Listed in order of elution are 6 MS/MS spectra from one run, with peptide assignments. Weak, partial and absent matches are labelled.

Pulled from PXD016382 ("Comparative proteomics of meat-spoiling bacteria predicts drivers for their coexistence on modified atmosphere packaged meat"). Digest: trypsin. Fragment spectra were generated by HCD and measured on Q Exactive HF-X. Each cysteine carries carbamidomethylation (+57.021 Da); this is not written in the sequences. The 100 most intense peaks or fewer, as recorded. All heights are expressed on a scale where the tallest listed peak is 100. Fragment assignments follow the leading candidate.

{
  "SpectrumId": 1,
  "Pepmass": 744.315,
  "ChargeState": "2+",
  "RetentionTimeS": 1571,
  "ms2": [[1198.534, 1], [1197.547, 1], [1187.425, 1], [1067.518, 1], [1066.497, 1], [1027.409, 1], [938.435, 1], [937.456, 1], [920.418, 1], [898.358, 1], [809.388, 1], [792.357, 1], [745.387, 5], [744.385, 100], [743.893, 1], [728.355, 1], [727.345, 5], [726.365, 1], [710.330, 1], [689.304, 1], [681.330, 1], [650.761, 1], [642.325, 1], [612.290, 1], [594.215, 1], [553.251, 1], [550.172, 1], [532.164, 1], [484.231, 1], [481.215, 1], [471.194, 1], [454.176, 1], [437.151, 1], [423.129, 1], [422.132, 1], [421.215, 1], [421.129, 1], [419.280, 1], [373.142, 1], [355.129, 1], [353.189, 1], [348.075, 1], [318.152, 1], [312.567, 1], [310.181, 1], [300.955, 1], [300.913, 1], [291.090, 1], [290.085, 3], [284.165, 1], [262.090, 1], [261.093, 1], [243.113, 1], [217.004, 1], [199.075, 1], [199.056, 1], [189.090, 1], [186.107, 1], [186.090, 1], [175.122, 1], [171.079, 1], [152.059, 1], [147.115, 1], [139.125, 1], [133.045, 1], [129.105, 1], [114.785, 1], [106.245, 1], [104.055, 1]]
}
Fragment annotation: none
Candidate: unidentified

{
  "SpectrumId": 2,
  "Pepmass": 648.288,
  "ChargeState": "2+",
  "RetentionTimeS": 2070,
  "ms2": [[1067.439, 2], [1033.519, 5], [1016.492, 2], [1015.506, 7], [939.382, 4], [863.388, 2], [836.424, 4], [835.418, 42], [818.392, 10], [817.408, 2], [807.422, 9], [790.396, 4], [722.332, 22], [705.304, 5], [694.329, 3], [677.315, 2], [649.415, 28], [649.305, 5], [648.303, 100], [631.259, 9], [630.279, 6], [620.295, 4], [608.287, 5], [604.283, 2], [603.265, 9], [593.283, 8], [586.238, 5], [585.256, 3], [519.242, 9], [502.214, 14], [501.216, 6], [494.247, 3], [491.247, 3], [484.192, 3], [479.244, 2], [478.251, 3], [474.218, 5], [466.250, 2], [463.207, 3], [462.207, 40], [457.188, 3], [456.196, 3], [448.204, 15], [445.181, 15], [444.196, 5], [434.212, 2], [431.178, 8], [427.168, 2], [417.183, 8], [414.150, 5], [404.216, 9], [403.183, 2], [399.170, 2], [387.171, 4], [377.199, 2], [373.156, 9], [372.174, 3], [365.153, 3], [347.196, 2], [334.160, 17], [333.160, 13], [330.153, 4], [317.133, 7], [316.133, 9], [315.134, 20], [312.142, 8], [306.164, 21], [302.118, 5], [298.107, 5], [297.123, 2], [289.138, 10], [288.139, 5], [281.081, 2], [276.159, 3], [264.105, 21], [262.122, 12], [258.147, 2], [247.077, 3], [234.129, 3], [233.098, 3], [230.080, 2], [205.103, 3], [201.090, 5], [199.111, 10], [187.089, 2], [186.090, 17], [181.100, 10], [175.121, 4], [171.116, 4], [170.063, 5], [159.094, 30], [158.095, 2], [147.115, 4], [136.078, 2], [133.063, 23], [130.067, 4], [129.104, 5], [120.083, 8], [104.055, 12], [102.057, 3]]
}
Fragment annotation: none
Candidate: unidentified

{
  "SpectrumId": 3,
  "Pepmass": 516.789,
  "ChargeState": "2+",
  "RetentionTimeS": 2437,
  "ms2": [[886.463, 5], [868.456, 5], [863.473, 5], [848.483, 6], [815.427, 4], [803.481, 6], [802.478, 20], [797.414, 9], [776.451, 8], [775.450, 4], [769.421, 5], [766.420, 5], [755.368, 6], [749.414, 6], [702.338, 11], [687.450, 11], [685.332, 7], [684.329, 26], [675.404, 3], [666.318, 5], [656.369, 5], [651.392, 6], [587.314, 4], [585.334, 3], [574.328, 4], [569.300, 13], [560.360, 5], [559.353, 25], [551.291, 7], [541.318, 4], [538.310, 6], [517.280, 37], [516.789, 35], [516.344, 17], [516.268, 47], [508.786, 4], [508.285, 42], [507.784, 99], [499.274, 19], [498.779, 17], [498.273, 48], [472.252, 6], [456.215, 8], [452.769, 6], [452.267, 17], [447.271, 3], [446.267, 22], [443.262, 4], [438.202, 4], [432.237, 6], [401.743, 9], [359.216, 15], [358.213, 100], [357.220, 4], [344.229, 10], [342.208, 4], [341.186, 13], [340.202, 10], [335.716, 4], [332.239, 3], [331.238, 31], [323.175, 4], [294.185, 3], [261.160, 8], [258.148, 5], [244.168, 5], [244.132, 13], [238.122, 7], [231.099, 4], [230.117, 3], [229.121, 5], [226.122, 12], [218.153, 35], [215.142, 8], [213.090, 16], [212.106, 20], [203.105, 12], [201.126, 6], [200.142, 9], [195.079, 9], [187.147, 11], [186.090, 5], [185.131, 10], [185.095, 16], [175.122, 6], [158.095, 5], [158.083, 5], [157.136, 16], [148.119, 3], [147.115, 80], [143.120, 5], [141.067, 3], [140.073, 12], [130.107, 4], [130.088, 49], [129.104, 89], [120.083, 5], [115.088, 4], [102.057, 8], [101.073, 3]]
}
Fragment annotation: y1 +K at 147.12 | y2 +A at 218.15 | y3 +L at 331.24 | y5 +VE at 559.35 | b6 at 702.34 | b7 +L at 815.43 | b8 +A at 886.46 | y1-H2O at 129.10 | y1-NH3 at 130.09 | y2-H2O at 200.14 | y2-NH3 at 201.13 | b4-H2O at 456.22 | b6-H2O at 684.33 | b7-H2O at 797.41 | b8-H2O at 868.46 | prec-H2O++ at 507.78 | prec++ at 516.79 | internal-VEL at 342.21 | Imm-E at 102.06 | y1-H2O M+1 at 130.11 | y1 M+1 at 148.12 | y3 M+1 at 332.24 | prec-H2O++ M+1 at 508.29 | prec-H2O++ M+2 at 508.79 | y5 M+1 at 560.36 | b6-H2O M+1 at 685.33
Candidate: DEKTVELAK [long shot, 35%] / EDKTVELAK [long shot, 15%]
The peaks leave doubt about the order of one residue pair.

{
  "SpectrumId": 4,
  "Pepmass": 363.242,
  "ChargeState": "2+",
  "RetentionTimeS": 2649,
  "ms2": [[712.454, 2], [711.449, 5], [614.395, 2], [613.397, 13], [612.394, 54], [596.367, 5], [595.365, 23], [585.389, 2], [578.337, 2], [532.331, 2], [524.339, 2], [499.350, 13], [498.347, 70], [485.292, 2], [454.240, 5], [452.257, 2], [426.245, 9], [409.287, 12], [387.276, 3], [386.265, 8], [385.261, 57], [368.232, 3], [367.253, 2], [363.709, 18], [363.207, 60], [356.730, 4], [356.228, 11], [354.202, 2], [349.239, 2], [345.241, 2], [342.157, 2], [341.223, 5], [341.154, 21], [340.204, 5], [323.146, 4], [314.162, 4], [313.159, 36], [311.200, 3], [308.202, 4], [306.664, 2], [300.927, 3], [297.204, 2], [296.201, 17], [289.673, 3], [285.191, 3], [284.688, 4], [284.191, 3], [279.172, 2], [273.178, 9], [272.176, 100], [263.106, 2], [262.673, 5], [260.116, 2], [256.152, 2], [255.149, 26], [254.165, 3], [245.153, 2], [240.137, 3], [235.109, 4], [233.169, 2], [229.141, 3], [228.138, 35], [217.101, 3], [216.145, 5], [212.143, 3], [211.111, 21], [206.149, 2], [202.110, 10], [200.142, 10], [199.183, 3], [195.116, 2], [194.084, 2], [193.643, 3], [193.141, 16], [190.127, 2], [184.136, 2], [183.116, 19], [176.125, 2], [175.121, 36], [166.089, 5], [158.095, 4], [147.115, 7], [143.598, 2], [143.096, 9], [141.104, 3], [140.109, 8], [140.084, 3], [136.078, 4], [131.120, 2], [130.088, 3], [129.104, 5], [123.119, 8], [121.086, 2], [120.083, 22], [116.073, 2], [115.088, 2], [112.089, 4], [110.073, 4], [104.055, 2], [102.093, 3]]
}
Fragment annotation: y1 +R at 175.12 | y2 +P at 272.18 | y3 +L at 385.26 | y4 +I at 498.35 | y6 +GG at 612.39 | b3 +LGG at 228.14 | b4 +I at 341.22 | y1-NH3 at 158.10 | y2-H2O at 254.17 | y2-NH3 at 255.15 | y3-H2O at 367.25 | y3-NH3 at 368.23 | y6-NH3 at 595.37 | a3 at 200.14 | Imm-R-NH3 at 112.09 | y1 M+1 at 176.13 | b3 M+1 at 229.14 | y2-NH3 M+1 at 256.15 | y2 M+1 at 273.18 | y3 M+1 at 386.27 | y4 M+1 at 499.35 | y6-NH3 M+1 at 596.37 | y6 M+1 at 613.40 | y6 M+2 at 614.40
Candidate: LGGILPR [long shot, 35%] / LGIGLPR [long shot, 5%]
The peaks leave doubt about the order of one residue pair.

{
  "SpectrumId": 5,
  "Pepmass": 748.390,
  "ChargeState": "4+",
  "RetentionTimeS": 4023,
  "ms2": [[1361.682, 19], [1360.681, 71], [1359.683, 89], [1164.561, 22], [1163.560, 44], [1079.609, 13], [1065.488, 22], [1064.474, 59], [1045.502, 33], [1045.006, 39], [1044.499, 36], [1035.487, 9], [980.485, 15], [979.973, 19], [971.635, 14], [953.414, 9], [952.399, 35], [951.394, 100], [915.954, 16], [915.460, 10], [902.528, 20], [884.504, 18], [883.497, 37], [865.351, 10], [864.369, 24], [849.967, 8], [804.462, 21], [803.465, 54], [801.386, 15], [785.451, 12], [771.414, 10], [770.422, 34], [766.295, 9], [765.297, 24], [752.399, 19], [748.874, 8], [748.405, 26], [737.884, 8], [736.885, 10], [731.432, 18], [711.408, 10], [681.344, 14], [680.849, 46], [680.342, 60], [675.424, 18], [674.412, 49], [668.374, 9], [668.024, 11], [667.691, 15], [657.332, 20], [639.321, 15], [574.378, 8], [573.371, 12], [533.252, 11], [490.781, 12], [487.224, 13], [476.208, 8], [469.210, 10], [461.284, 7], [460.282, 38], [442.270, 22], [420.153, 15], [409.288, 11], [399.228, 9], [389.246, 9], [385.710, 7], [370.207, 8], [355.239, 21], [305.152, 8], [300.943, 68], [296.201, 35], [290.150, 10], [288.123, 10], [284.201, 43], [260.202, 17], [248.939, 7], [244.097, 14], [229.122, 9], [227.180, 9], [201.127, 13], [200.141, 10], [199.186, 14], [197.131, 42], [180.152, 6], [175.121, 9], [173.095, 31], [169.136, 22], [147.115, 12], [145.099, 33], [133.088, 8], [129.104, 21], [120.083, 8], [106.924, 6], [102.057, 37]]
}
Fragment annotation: none
Candidate: no reliable match

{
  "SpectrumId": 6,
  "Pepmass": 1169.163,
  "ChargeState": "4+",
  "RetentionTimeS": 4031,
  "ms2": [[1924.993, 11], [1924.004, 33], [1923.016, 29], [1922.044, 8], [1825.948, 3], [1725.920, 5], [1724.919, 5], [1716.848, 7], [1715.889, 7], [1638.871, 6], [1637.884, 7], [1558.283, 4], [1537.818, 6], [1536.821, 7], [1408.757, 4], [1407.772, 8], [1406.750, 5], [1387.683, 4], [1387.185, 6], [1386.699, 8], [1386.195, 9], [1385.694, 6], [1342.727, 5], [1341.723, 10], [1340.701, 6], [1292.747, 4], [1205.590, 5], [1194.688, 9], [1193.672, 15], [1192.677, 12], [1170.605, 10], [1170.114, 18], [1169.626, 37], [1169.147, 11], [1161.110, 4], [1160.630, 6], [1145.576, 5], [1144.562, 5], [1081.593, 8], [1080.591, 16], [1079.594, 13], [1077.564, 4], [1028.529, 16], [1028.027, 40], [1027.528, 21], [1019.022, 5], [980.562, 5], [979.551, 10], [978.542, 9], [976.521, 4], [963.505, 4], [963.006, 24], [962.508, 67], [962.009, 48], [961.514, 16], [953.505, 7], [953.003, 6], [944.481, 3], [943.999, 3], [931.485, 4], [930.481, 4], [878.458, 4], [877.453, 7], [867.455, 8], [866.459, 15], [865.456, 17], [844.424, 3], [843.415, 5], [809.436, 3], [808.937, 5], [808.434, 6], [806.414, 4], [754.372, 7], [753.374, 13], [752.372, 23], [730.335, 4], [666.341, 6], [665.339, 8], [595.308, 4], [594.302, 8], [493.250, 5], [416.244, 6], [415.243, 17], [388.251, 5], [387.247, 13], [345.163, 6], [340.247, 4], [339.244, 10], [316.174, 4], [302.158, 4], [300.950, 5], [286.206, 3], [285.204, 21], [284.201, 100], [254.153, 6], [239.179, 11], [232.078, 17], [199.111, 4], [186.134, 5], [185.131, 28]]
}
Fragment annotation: none
Candidate: no confident match